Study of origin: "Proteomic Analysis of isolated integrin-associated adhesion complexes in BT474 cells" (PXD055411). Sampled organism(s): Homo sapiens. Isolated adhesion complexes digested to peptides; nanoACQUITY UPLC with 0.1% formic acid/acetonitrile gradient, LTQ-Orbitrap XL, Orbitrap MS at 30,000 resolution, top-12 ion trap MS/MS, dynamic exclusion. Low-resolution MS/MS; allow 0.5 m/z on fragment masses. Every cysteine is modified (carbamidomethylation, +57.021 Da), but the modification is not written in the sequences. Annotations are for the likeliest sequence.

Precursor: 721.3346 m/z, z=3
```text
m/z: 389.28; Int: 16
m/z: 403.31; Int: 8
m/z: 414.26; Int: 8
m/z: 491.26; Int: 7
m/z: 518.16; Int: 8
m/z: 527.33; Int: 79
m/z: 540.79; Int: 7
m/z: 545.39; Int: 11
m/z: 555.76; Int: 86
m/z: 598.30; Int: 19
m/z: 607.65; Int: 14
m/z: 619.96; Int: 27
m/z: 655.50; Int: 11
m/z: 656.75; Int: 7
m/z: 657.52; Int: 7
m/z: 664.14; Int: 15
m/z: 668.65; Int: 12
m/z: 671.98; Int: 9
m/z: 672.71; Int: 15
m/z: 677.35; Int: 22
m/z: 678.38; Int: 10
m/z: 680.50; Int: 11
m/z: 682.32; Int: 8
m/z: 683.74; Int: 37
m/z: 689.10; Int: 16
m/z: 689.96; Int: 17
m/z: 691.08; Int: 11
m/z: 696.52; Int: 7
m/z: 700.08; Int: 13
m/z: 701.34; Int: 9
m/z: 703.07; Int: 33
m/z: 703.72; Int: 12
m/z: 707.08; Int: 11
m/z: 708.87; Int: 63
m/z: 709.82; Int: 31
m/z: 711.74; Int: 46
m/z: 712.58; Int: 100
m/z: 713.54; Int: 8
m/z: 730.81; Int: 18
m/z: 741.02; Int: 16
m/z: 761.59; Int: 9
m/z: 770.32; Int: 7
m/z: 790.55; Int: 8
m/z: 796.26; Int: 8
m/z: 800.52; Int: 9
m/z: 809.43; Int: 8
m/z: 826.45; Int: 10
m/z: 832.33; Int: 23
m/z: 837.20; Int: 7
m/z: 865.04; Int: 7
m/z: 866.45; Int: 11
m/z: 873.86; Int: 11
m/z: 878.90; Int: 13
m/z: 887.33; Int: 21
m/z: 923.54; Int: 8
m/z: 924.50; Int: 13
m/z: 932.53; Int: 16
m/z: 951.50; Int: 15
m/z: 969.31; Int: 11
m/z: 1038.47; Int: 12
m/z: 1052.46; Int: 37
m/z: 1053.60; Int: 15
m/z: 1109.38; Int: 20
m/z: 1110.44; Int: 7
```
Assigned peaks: {"389.28": "y4", "414.26": "y9++", "545.39": "y6", "619.96": "y13++", "668.65": "b15++", "682.32": "b8", "683.74": "y15++", "741.02": "y16++", "770.32": "y8", "796.26": "b9", "800.52": "b18-H2O++", "826.45": "y18++", "887.33": "b20++", "924.50": "b11", "932.53": "y20++", "951.50": "b21++", "1052.46": "b12", "1109.38": "b13"}
Shortlist:
1. GAP(ox)GPDGNNGAQGP(ox)P(ox)GPQGVQGGK (confidence 0.60)
2. GAPGP(ox)DGNNGAQGP(ox)P(ox)GPQGVQGGK (confidence 0.25)
3. GAP(ox)GPDGNNGAQGP(ox)PGP(ox)QGVQGGK (confidence 0.05)
Precursor neutral mass: 2160.982 Da